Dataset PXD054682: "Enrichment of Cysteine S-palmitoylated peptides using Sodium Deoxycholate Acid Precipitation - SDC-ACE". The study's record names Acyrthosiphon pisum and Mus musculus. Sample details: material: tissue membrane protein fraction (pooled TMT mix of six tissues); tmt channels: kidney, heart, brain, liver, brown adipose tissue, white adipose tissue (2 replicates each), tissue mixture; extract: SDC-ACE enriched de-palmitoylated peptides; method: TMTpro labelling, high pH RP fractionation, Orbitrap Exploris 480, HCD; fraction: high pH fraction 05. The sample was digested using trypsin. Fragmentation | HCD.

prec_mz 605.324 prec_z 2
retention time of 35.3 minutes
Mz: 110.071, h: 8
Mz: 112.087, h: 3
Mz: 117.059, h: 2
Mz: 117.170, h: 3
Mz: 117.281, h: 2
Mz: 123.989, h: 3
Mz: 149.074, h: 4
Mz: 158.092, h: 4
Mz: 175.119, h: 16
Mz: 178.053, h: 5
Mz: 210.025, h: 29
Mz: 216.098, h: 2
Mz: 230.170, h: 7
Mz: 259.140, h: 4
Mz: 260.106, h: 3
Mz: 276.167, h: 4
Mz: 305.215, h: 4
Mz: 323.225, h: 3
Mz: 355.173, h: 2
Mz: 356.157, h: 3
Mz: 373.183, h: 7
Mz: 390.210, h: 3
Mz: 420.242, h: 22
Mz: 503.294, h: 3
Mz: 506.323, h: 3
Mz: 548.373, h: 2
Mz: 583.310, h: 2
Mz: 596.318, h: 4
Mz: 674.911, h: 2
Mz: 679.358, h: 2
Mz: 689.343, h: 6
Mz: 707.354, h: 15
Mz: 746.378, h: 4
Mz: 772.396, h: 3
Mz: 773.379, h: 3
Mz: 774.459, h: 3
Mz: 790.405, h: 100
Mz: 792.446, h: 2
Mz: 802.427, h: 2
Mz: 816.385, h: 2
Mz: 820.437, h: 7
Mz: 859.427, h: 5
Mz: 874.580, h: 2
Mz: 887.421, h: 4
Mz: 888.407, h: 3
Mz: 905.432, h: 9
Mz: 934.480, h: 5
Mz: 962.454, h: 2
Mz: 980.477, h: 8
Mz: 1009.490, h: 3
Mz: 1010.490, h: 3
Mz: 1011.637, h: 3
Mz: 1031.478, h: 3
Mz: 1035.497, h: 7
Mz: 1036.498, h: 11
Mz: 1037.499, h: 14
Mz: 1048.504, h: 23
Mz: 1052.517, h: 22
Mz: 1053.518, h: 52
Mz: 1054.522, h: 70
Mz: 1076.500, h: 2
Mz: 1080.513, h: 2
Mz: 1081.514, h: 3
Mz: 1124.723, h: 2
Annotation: 175.119 y1; 276.167 y2; 390.210 y3; 503.294 y4; 790.405 y7; 420.242 b1; 707.354 b4; 820.437 b5; 934.480 b6; 158.092 y1-NH3; 259.140 y2-NH3; 373.183 y3-NH3; 772.396 y7-H2O; 773.379 y7-NH3; 689.343 b4-H2O; 802.427 b5-H2O; 679.358 a4; 792.446 a5; 596.318 p-H2O(2+); 112.087 immonium R-NH3; 305.215 cleaved tag
Shortlist:
* [+304.2071]-N[+0.9840]GETINTR	99%
Modifications: a TMTpro tag on the N-terminus and deamidation on N1; Calculated mass: 1208.6322 Da; Intensity explained: 38%; Measured neutral mass: 1208.633 Da; Order not fixed by the main ion series: G2-T4